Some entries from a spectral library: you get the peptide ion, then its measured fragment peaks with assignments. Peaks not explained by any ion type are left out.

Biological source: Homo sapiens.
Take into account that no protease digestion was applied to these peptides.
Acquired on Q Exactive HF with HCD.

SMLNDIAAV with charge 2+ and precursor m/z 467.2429
72.082 (rel. 633) <immonium V>
86.097 (rel. 999) <immonium L/I>
87.056 (rel. 20) <immonium N>
104.054 (rel. 21) <immonium M>
115.087 (rel. 43) <int AA-CO>
118.087 (rel. 641) <y1+>
143.082 (rel. 219) <int AA>
157.134 (rel. 25) <int IA-CO>
171.114 (rel. 41) <y2-H2O+>
185.129 (rel. 31) <int IA>
189.124 (rel. 329) <y2+>
191.086 (rel. 149) <a2+>
201.124 (rel. 28) <int DI-CO>
219.081 (rel. 114) <b2+>
228.135 (rel. 36) <int LN>
229.119 (rel. 20) <int DI>
230.078 (rel. 37) <int ND>
332.165 (rel. 42) <b3+>
343.163 (rel. 172) <int LND>
414.199 (rel. 44) <int NDIA>
474.203 (rel. 19) <int MLND>
543.224 (rel. 43) <b5-H2O+>
544.209 (rel. 21) <b5-NH3+>
561.235 (rel. 112) <b5+>
674.318 (rel. 23) <b6+>
ID confidence: 0.99